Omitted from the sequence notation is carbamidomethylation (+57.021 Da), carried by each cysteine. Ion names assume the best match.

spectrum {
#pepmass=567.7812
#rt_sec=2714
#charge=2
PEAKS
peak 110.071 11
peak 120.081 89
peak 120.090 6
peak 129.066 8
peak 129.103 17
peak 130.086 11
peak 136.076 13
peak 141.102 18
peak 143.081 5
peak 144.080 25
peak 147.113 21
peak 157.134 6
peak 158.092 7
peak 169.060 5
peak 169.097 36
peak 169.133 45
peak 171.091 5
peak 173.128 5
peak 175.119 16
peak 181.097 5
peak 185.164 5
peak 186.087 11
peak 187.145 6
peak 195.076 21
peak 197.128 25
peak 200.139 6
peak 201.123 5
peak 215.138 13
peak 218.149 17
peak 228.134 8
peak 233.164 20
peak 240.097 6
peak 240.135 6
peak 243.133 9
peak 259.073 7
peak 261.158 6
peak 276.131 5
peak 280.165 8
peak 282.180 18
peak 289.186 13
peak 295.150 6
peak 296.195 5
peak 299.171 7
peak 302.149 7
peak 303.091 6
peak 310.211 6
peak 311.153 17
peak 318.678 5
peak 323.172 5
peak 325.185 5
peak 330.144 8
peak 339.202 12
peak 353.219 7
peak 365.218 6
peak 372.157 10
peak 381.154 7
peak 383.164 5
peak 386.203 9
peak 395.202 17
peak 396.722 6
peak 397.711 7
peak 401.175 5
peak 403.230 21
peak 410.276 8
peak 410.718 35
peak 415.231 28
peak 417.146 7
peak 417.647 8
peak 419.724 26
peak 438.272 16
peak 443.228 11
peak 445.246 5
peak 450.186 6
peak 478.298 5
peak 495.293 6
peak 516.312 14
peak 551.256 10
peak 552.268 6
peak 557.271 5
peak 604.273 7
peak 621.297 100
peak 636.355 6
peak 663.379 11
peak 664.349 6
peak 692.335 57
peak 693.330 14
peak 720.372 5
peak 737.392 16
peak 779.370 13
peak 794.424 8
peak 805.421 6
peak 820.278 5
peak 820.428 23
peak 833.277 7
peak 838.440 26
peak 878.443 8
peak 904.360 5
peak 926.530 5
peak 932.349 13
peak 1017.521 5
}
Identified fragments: {"y(1) +R": 175.119, "y(3) +GY": 395.202, "y(5) +PE": 621.297, "y(5)²⁺": 311.153, "y(6) +A": 692.335, "y(7) +I": 805.421, "b(3) +[Gln->pyro-Glu]-QAF": 330.144, "b(4) +I": 443.228, "y(1)-NH3": 158.092, "y(5)-NH3": 604.273, "b(8)-H2O": 779.370, "a(3)": 302.149, "a(4)": 415.231, "int. IAP": 282.180, "int. AFIA": 403.230, "Imm-F": 120.081, "Imm-Y": 136.076}
Candidate: [Gln->pyro-Glu]-QAFIAPEGYR (95%)
Error: -2.4 ppm | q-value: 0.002 | Neutral mass: 1133.548 Da | Order not shown by the fragments: Q1-F3, P6-E7, G8-Y9

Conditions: Peptides were produced with trypsin as the protease. Mass spectrometer: Q Exactive. Fragmentation method: HCD.